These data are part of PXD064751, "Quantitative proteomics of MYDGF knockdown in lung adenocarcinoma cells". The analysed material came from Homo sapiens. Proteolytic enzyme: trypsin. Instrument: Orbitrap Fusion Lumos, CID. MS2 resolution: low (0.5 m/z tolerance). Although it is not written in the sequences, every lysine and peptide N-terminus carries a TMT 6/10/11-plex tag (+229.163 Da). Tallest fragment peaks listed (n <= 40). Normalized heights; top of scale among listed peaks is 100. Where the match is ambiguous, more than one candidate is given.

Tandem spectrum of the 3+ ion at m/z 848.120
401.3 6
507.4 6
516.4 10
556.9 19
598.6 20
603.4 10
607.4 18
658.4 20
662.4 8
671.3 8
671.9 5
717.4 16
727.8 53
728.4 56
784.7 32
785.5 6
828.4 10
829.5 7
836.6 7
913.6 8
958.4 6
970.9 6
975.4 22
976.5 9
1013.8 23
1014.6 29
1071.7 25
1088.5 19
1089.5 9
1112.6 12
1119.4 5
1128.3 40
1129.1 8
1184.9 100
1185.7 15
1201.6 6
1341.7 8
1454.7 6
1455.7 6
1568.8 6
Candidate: AM(ox)PLPEEVTQILEENSDLIR 0.99
Mods: oxidation on M2; Monoisotopic mass: 2541.3199 Da; Backbone bonds with an ion: 13 of 19; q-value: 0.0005; Taxon: Homo sapiens
Marked peaks:
1184.9	b19^2+
727.8	b11^2+
1128.3	b18^2+
784.7	b12^2+
1071.7	b17^2+
1013.8	b16^2+
975.4	y8
658.4	b4
556.9	b8^2+
1088.5	y9
607.4	b9^2+
717.4	y6
1112.6	b8
828.4	y7-H2O
603.4	y5
516.4	y4
1089.5	y9 M+1
976.5	y8 M+1
1341.7	b10
671.3	b10^2+
662.4	b10-H2O^2+
913.6	b14^2+
1454.7	b11
507.4	b7^2+
958.4	y8-NH3
1455.7	b11 M+1
401.3	y3
1201.6	y10